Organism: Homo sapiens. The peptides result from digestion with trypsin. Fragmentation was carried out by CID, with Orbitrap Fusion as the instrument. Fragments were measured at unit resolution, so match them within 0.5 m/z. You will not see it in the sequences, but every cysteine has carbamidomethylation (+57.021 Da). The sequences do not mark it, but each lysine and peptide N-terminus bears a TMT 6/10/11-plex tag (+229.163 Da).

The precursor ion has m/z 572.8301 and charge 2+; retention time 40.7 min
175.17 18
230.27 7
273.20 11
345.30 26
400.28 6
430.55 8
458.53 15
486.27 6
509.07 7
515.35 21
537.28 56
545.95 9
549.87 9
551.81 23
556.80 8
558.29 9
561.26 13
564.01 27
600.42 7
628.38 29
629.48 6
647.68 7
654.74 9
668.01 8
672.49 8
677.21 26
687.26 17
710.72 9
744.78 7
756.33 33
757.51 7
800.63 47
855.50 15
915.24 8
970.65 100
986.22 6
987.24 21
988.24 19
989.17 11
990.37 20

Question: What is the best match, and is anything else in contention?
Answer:
1) DLGIQVDR, probability 99%

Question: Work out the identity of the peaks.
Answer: {"y1": 175.17, "y2-NH3": 273.20, "b1": 345.30, "b2": 458.53, "b3": 515.35, "precursor-H2O++": 564.01, "a4": 600.42, "b4": 628.38, "b4 M+1": 629.48, "y6": 687.26, "b5": 756.33, "b5 M+1": 757.51, "y7": 800.63, "b6": 855.50, "b7": 970.65}

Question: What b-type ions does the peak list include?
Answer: b1, b2, b3, b4, b5, b6 and b7.

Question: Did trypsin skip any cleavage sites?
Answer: No missed cleavages.